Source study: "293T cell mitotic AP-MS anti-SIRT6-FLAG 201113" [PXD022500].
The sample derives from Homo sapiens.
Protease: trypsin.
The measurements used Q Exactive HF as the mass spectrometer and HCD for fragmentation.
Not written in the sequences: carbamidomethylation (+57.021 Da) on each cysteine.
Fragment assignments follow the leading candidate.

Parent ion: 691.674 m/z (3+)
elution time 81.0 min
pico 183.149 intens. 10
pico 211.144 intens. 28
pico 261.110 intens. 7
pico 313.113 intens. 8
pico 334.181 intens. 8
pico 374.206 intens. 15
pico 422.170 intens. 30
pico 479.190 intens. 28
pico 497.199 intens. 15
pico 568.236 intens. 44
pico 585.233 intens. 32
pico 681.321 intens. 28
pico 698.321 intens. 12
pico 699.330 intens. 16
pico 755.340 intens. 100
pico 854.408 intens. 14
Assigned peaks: 422.170 y3 | 585.233 y4 | 698.321 y5 | 755.340 y6 | 854.408 y7 | 313.113 b4 | 699.330 b8 | 497.199 b6-H2O | 568.236 b7-H2O | 681.321 b8-H2O | 183.149 internal LP-CO | 211.144 internal LP | 374.206 internal PLY
Ranked matches:
1) (-17.03)-QSGGTTALPLYFVGLYCDK: fairly confident
Backbone bonds with an ion: 7 of 18; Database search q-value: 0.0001; Protein: Large ribosomal subunit protein mL44 (MRPL44, Q9H9J2); Species: Homo sapiens